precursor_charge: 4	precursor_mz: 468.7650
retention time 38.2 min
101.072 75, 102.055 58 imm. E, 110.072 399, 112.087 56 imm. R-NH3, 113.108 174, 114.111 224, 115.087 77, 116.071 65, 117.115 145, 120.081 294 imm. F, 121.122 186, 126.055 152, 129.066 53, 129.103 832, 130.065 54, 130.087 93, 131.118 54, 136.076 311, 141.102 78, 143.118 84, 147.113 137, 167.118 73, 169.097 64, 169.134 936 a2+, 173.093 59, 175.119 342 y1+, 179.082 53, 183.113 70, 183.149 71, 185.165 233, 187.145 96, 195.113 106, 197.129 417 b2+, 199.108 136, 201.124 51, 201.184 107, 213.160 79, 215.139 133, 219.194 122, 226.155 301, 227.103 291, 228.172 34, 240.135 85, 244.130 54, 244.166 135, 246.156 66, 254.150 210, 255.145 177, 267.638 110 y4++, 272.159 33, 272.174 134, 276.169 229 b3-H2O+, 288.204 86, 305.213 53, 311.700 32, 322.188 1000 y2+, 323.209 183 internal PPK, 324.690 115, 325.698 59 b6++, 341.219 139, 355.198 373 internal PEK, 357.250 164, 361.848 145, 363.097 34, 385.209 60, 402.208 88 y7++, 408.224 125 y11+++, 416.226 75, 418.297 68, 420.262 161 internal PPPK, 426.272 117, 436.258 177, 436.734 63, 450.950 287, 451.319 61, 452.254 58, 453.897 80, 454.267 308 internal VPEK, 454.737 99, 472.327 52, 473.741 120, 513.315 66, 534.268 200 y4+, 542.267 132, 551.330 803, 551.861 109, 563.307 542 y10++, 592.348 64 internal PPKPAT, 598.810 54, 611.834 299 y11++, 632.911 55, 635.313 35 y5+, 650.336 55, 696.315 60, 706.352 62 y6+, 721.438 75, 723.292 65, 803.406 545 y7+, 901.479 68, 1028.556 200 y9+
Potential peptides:
- PVPEKVPPPKPATPDFR - 99%
Chemical formula: C88H138N22O23 | Calculated mass: 1871.0305 Da | Precursor error: +0.2 ppm | Cleavages seen: 10 of 16 | Source protein: Myosin light chain kinase, smooth muscle (MYLK, Q15746) | Organism: Homo sapiens | Precursor neutral mass: 1871.031 Da | Residues the ladder does not order: P1-V2, P3-V6, P9-K10, P14-D15

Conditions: The specimen is from Homo sapiens. Sample conditions: material: kidney tissue; method: LC-MS/MS, Q Exactive HF. For these spectra the fragmentation method was HCD.